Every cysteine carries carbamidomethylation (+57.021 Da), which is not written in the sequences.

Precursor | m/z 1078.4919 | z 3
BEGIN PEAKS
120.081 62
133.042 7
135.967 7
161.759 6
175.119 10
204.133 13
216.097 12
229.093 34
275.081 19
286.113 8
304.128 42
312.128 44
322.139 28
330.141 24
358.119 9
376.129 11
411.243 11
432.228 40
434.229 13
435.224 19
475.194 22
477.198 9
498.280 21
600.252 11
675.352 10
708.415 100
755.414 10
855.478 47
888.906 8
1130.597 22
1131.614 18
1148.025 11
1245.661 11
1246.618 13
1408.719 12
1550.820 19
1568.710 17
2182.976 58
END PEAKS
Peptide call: SSFICNTLQPGCNSVCYDQFFPISHVR, probability 90%
PTMs: only the fixed ones; Molecular formula: C141H209N39O43S3; Calculated mass: 3232.4529 Da; Precursor error: +0.3 ppm; Share of listed intensity explained: 62%; Bonds covered: 12 of 26; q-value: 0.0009; Measured neutral mass: 3232.454 Da
Labelled peaks: imm(F) = 120.081 | imm(C(cam)) = 133.042 | y1 = 175.119 | internal NT = 216.097 | internal CN = 275.081 | b3-H2O = 304.128 | b3 = 322.139 | internal CNT-H2O = 358.119 | internal CNT = 376.129 | y3 = 411.243 | b4 = 435.224 | y4 = 498.280 | y6 = 708.415 | y7 = 855.478 | y9 = 1130.597 | y10 = 1245.661 | y11 = 1408.719 | y12 = 1568.710 | y18 = 2182.976

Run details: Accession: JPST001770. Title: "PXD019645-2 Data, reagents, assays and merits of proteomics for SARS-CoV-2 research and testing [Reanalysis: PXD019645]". Enzyme: trypsin. For these measurements the instrument was Orbitrap Fusion Lumos.